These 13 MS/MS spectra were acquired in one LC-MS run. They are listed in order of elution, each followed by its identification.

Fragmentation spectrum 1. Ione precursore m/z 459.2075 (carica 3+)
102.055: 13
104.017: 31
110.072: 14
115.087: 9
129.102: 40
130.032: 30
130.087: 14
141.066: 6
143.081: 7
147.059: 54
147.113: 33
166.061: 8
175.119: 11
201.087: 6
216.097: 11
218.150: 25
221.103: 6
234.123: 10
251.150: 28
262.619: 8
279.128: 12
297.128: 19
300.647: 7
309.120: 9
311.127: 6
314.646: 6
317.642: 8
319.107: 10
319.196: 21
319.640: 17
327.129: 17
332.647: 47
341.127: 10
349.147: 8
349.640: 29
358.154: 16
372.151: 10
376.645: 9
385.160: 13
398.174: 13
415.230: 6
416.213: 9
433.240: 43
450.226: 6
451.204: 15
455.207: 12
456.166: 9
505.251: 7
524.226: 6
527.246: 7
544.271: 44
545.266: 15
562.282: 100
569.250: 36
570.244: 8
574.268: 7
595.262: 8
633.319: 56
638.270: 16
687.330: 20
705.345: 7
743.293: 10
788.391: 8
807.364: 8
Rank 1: IHM[Oxidation]GNC[Propionamide]AENTAK [99%]
Modifications: oxidation on M3 and propionamide on C6
Elemental formula: C54H90N18O20S2
Calculated mass: 1374.6020 Da
Precursor error: -1.0 ppm
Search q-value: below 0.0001
Protein's organism: Bos taurus
Neutral mass: 1374.601 Da
Fragment matches: imm(E) = 102.055 | imm(H) = 110.072 | y_1-H2O = 129.102 | y_1-NH3 = 130.087 | y_1 = 147.113 | AE internal = 201.087 | NT internal = 216.097 | y_2 = 218.150 | b_2 = 251.150 | M[Oxidation]GN internal = 319.107 | y_3 = 319.196 | b_6 2+ = 372.151 | y_4-H2O = 415.230 | y_4-NH3 = 416.213 | y_4 = 433.240 | b_4 = 455.207 | HM[Oxidation]GN internal = 456.166 | b_5-CH4SO = 505.251 | y_5-H2O = 544.271 | y_5 = 562.282 | b_5 = 569.250 | y_6 = 633.319 | b_6 = 743.293 | y_7 = 807.364

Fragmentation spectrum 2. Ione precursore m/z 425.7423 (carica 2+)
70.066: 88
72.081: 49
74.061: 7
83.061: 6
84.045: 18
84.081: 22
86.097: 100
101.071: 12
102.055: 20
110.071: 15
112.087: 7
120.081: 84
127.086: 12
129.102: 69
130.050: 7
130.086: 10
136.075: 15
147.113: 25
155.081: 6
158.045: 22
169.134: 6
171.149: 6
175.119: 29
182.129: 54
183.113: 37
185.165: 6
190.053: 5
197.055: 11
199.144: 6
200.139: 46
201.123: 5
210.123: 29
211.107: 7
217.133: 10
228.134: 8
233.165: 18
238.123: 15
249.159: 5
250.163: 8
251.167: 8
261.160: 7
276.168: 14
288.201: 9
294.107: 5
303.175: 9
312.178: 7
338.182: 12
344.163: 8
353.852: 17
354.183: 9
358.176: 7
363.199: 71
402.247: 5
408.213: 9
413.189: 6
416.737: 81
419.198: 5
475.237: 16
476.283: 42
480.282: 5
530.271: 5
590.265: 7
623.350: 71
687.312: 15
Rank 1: QVFLSTR [95%]
Modifications: none
Elemental formula: C38H63N11O11
Calculated mass: 849.4709 Da
Precursor error: -0.9 ppm
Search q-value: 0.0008
Neutral mass: 849.470 Da
Fragment matches: imm(V) = 72.081 | imm(T) = 74.061 | imm(Q-NH3) = 84.045 | imm(L/I) = 86.097 | a_1 = 101.071 | imm(R-NH3) = 112.087 | imm(F) = 120.081 | y_1 = 175.119 | LS-H2O internal = 183.113 | a_2 = 200.139 | LS internal = 201.123 | b_2-H2O = 210.123 | b_2-NH3 = 211.107 | b_2 = 228.134 | FL-CO internal = 233.165 | FL internal = 261.160 | y_2 = 276.168 | y_5-H2O 2+ = 303.175 | y_5 2+ = 312.178 | b_3-NH3 = 358.176 | y_3 = 363.199 | parent-H2O 2+ = 416.737 | y_4 = 476.283 | y_5 = 623.350

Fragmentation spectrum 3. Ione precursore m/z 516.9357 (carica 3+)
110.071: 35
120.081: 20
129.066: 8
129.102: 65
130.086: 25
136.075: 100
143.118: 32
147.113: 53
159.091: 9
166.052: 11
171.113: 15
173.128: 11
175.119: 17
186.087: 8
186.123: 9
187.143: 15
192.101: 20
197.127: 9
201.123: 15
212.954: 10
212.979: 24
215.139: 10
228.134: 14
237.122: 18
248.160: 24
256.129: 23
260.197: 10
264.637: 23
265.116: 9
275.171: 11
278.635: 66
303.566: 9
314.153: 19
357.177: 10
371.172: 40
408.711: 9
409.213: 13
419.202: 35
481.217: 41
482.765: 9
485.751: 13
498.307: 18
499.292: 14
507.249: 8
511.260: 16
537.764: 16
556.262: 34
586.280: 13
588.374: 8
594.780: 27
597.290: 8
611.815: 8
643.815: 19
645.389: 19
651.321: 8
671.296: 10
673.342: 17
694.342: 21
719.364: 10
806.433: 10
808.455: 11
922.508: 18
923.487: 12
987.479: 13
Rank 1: RFDHANYGLNITK [99%]
Modifications: none
Elemental formula: C69H105N21O20
Calculated mass: 1547.7845 Da
Precursor error: +0.5 ppm
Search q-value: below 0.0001
Protein's organism: Bos taurus
Neutral mass: 1547.785 Da
Fragment matches: imm(H) = 110.071 | imm(F) = 120.081 | y_1-H2O = 129.102 | y_1-NH3 = 130.086 | imm(Y) = 136.075 | GL-CO internal = 143.118 | y_1 = 147.113 | GL internal = 171.113 | AN internal = 186.087 | IT-CO internal = 187.143 | IT-H2O internal = 197.127 | IT internal = 215.139 | LN internal = 228.134 | y_2 = 248.160 | b_4 2+ = 278.635 | b_5 2+ = 314.153 | b_6 2+ = 371.172 | b_3 = 419.202 | b_8 2+ = 481.217 | parent-NH3 3+ = 511.260 | b_9 2+ = 537.764 | b_4 = 556.262 | y_5 = 588.374 | b_10 2+ = 594.780 | y_6 = 645.389 | b_11 2+ = 651.321 | y_7 = 808.455

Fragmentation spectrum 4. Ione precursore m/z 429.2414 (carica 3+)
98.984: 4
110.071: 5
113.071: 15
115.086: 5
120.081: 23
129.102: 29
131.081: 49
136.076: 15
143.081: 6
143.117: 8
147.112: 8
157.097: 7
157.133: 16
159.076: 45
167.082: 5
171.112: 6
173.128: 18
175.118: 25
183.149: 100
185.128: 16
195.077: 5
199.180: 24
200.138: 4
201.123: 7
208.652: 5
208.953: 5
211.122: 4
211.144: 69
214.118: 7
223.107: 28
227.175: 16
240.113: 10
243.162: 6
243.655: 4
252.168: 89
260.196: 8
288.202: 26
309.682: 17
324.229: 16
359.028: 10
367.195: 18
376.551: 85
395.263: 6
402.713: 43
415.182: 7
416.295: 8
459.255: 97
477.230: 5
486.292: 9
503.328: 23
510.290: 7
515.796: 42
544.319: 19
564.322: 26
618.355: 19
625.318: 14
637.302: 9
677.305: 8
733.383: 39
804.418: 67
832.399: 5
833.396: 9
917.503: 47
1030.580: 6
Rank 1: ASPLLADDSKLR [99%]
Modifications: none
Elemental formula: C55H96N16O19
Calculated mass: 1284.7038 Da
Precursor error: -1.1 ppm
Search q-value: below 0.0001
Protein's organism: Bos taurus
Neutral mass: 1284.702 Da
Fragment matches: a_2 = 131.081 | LA-CO internal = 157.133 | b_2 = 159.076 | y_1 = 175.118 | PL-CO internal = 183.149 | LA internal = 185.128 | LL-CO internal = 199.180 | y_3-NH3 2+ = 200.138 | y_3 2+ = 208.652 | PL internal = 211.144 | LL internal = 227.175 | y_4-H2O 2+ = 243.162 | y_4-NH3 2+ = 243.655 | y_4 2+ = 252.168 | y_2 = 288.202 | y_5 2+ = 309.682 | PLL internal = 324.229 | y_6 2+ = 367.195 | y_10 3+ = 376.551 | PLLA internal = 395.263 | y_7 2+ = 402.713 | LADD internal = 415.182 | y_3 = 416.295 | y_8 2+ = 459.255 | y_4 = 503.328 | PLLAD internal = 510.290 | y_9 2+ = 515.796 | y_10 2+ = 564.322 | y_5 = 618.355 | PLLADD internal = 625.318 | y_6 = 733.383 | y_7 = 804.418 | y_8 = 917.503 | y_9 = 1030.580

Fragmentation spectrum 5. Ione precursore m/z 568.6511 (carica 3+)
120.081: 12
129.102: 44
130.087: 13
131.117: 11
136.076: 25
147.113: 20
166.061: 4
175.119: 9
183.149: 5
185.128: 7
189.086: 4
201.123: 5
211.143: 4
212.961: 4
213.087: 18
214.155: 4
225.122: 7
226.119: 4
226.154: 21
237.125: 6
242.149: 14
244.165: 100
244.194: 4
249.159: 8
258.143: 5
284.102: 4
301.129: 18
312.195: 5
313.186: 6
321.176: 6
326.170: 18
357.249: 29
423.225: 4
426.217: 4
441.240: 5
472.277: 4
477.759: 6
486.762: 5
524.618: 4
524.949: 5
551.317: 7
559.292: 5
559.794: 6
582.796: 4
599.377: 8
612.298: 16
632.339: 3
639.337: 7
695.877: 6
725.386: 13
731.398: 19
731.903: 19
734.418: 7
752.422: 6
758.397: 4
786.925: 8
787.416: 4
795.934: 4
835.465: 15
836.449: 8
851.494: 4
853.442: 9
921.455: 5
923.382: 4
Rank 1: KPSQPITVQIWNHR [90%]
Modifications: none
Elemental formula: C77H122N24O20
Calculated mass: 1702.9267 Da
Precursor error: +2.8 ppm
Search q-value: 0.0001
Protein's organism: Bos taurus
Neutral mass: 1702.931 Da
Fragment matches: y_1 = 175.119 | b_2 = 226.154 | b_3 = 313.186 | y_3 = 426.217 | b_4 = 441.240 | y_4 = 612.298 | y_5 = 725.386 | b_7-H2O = 734.418 | b_7 = 752.422 | b_8 = 851.494 | y_6 = 853.442

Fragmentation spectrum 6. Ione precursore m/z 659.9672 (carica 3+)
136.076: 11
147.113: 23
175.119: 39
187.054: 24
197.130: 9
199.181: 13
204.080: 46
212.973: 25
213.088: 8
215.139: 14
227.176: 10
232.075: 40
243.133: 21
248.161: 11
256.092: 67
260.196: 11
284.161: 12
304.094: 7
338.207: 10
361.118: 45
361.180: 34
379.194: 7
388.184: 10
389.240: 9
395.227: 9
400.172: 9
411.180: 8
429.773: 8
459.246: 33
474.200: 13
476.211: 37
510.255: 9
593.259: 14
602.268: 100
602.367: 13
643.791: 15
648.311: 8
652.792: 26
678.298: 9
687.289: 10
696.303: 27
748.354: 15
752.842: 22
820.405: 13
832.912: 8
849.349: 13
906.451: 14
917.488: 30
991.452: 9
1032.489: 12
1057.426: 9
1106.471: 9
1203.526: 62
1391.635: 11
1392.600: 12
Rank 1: GC[Propionamide]EIISTPDQDHTDFTK [99%]
Modifications: propionamide on C2
Elemental formula: C83H128N22O32S
Calculated mass: 1976.8786 Da
Precursor error: +0.6 ppm
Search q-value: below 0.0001
Protein's organism: Bos taurus
Neutral mass: 1976.880 Da
Fragment matches: y_1 = 147.113 | II-CO internal = 199.181 | a_2 = 204.080 | PD internal = 213.088 | EI-CO internal = 215.139 | II internal = 227.176 | b_2 = 232.075 | EI internal = 243.133 | y_2 = 248.161 | C[Propionamide]E internal = 304.094 | b_3 = 361.118 | y_3 = 395.227 | b_4 = 474.200 | y_4 = 510.255 | y_10-H2O 2+ = 593.259 | y_10 2+ = 602.268 | y_11-H2O 2+ = 643.791 | y_11 2+ = 652.792 | y_12-H2O 2+ = 687.289 | y_12 2+ = 696.303 | y_6 = 748.354 | y_13 2+ = 752.842 | y_8 = 991.452 | y_9 = 1106.471 | y_10 = 1203.526

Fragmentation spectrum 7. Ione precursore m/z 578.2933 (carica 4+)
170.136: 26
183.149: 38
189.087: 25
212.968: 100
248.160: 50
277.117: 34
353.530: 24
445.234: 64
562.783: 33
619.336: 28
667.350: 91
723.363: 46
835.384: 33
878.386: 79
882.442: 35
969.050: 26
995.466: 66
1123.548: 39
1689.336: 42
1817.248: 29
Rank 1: AAFEKESDVPLKNEEFEVTK [90%]
Modifications: none
Elemental formula: C103H160N24O36
Calculated mass: 2309.1427 Da
Precursor error: +0.6 ppm
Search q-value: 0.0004
Protein's organism: Bos taurus
Neutral mass: 2309.144 Da
Fragment matches: y_2 = 248.160 | FE internal = 277.117 | y_11 3+ = 445.234 | y_11 2+ = 667.350 | y_18 3+ = 723.363 | b_8 = 878.386 | y_15 2+ = 882.442 | y_8 = 995.466 | y_9 = 1123.548

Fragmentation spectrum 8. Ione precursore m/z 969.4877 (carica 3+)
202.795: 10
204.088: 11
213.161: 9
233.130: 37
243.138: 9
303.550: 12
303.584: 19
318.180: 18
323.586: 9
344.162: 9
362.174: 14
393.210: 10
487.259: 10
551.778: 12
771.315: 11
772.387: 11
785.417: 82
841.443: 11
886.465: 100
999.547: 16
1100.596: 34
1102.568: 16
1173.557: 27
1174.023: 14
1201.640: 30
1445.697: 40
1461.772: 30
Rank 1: IVQTYHVNM[Oxidation]AGTNPYTTITPQEINGK [90%]
Modifications: oxidation on M9
Elemental formula: C127H200N34O42S
Calculated mass: 2905.4280 Da
Precursor error: +4.6 ppm
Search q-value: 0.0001
Protein's organism: Bos taurus
Neutral mass: 2905.441 Da
Fragment matches: b_2 = 213.161 | y_3 = 318.180 | PYT-H2O internal = 344.162 | PYT internal = 362.174 | y_7 2+ = 393.210 | b_9 2+ = 551.778 | y_7 = 785.417 | b_7 = 841.443 | y_8 = 886.465 | y_9 = 999.547 | y_10 = 1100.596 | b_10 = 1173.557 | y_11 = 1201.640 | b_13 = 1445.697 | y_13 = 1461.772

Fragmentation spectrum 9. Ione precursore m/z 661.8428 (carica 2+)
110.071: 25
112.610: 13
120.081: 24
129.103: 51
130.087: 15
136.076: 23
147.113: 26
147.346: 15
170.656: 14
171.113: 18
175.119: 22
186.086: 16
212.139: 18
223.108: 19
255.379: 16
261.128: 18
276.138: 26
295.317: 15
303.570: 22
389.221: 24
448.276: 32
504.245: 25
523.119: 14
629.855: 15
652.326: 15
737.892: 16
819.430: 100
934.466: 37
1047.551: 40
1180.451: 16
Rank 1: M[Oxidation]KIDPEAFISR [90%]
Modifications: oxidation on M1
Elemental formula: C58H95N15O18S
Calculated mass: 1321.6700 Da
Precursor error: +0.8 ppm
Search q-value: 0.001
Protein's organism: Bos taurus
Neutral mass: 1321.671 Da
Fragment matches: imm(F) = 120.081 | y_1 = 175.119 | b_2-CH4SO = 212.139 | b_2 = 276.138 | b_3 = 389.221 | b_4 = 504.245 | y_7 = 819.430 | y_8 = 934.466 | y_9 = 1047.551

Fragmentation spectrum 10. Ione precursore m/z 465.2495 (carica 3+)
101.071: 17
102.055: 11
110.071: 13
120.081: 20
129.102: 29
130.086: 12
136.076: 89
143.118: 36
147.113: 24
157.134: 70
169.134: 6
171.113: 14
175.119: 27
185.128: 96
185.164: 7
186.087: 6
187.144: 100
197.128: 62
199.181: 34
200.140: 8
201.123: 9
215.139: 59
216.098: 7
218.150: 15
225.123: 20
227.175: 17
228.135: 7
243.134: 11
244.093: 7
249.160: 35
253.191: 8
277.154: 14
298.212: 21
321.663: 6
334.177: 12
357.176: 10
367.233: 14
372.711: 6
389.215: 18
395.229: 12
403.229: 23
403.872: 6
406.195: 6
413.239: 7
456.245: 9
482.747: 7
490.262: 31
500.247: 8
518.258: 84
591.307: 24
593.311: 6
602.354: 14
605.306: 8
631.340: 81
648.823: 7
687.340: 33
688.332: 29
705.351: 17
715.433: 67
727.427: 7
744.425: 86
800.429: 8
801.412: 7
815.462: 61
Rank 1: ELGLYLNTSGQAK [99%]
Modifications: none
Elemental formula: C61H100N16O21
Calculated mass: 1392.7249 Da
Precursor error: +1.3 ppm
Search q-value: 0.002
Protein's organism: Bos taurus
Neutral mass: 1392.727 Da
Fragment matches: imm(Q) = 101.071 | a_1 = 102.055 | y_1-H2O = 129.102 | y_1-NH3 = 130.086 | imm(Y) = 136.076 | y_1 = 147.113 | y_2-H2O = 200.140 | y_2-NH3 = 201.123 | a_2 = 215.139 | y_2 = 218.150 | b_2-H2O = 225.123 | b_2 = 243.134 | GLY internal = 334.177 | b_4-H2O = 395.229 | y_4 = 403.229 | b_4 = 413.239 | y_5 = 490.262 | y_6 = 591.307 | y_7-H2O = 687.340 | y_7-NH3 = 688.332 | y_7 = 705.351 | y_8-H2O = 800.429 | y_8-NH3 = 801.412

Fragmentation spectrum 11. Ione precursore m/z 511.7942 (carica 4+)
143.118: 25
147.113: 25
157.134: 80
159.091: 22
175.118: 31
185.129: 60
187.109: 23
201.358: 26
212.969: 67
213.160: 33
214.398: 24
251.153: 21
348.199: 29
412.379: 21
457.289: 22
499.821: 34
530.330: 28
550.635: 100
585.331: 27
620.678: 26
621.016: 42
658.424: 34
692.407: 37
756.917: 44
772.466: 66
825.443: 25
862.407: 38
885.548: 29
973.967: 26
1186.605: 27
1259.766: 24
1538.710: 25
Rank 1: LAPLHEGGAAELLNKEIIR [99%]
Modifications: none
Elemental formula: C91H154N26O27
Calculated mass: 2043.1477 Da
Precursor error: +0.0 ppm
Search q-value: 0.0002
Protein's organism: Bos taurus
Neutral mass: 2043.148 Da
Fragment matches: a_2 = 157.134 | y_1 = 175.118 | b_2 = 185.129 | y_8 2+ = 499.821 | y_4 = 530.330 | y_15 3+ = 550.635 | y_17 3+ = 620.678 | y_17 3+ isotope = 621.016 | y_5 = 658.424 | y_13 2+ = 692.407 | y_14 2+ = 756.917 | y_6 = 772.466 | y_15 2+ = 825.443 | y_7 = 885.548

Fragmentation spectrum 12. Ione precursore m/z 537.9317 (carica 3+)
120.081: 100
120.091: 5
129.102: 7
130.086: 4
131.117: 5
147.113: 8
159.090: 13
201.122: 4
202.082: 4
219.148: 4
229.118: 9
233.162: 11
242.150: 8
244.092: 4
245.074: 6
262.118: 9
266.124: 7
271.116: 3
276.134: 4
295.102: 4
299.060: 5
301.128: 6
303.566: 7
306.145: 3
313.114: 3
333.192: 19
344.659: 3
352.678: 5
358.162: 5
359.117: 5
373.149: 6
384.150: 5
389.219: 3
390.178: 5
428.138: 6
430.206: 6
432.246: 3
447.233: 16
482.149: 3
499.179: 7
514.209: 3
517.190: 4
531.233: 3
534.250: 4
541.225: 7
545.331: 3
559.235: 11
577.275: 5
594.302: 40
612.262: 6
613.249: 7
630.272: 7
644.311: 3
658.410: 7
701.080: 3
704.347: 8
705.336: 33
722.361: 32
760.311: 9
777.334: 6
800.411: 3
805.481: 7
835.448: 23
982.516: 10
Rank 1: LDENSAFLQFNWK [99%]
Modifications: none
Elemental formula: C75H106N18O22
Calculated mass: 1610.7729 Da
Precursor error: +0.2 ppm
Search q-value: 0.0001
Protein's organism: Bos taurus
Neutral mass: 1610.773 Da
Fragment matches: imm(F) = 120.081 | y_1-H2O = 129.102 | y_1-NH3 = 130.086 | y_1 = 147.113 | imm(W) = 159.090 | a_2 = 201.122 | NS internal = 202.082 | b_2 = 229.118 | LQ internal = 242.150 | EN internal = 244.092 | DE internal = 245.074 | FN internal = 262.118 | QF internal = 276.134 | NW internal = 301.128 | SAF internal = 306.145 | y_2 = 333.192 | b_3 = 358.162 | DEN internal = 359.117 | FLQ internal = 389.219 | QFN internal = 390.178 | y_3-NH3 = 430.206 | y_3 = 447.233 | b_5-H2O = 541.225 | b_5 = 559.235 | y_4-NH3 = 577.275 | y_4 = 594.302 | b_6-H2O = 612.262 | b_6-NH3 = 613.249 | b_6 = 630.272 | y_5-NH3 = 705.336 | y_5 = 722.361 | b_7-NH3 = 760.311 | b_7 = 777.334 | y_6 = 835.448 | y_7 = 982.516
Apparently also in the isolation window: GDVFLLDLGK (2+, m/z 538.80): y_4 = 432.246 | y_5 = 545.331 | y_6 = 658.410 | y_7 = 805.481

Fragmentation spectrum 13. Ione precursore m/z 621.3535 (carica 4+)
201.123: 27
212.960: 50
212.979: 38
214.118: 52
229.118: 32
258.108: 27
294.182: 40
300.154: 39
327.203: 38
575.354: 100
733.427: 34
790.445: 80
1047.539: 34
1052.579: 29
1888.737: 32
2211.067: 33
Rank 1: VNLLAALTNIDLALEQGSAPALFK [90%]
Modifications: none
Elemental formula: C113H188N28O34
Calculated mass: 2481.3843 Da
Precursor error: +0.2 ppm
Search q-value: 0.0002
Protein's organism: Bos taurus
Neutral mass: 2481.385 Da
Fragment matches: ID-CO internal = 201.123 | b_2 = 214.118 | ID internal = 229.118 | EQ internal = 258.108 | y_2 = 294.182 | DLA internal = 300.154 | b_3 = 327.203 | y_5 = 575.354 | y_7 = 733.427 | y_8 = 790.445 | y_10 = 1047.539

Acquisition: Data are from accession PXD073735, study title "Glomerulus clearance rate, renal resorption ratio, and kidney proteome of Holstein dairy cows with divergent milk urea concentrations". The sample was taken from Bos taurus. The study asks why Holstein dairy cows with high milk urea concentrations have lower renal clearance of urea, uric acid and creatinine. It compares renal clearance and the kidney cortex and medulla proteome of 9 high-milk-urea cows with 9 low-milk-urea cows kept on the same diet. Experimental condition: strain: German Holstein; material: kidney cortex and medulla; medium: total mixed ration, 15% crude protein. Cleavage enzyme: trypsin. Measurements were performed with Q Exactive HF as the instrument.